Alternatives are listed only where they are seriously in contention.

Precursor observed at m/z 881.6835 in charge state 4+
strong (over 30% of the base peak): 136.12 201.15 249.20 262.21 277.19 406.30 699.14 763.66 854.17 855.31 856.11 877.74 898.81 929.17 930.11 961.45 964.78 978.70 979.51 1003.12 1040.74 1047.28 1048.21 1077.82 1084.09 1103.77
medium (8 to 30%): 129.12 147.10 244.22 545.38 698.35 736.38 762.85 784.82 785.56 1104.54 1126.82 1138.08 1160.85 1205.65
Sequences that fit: unknown
Observed mass: 3522.705 Da

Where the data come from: The biological source of the sample is Homo sapiens. The sample: strain: HEK; material: cell lysate; extract: GFP-Trap immunoprecipitation, on-bead trypsin/LysC digest; time: 2 days after transfection. Peptides were produced with trypsin as the protease. Peptides were fragmented with HCD and the spectra were recorded on Orbitrap Fusion. Fragment m/z values are accurate only to about 0.5.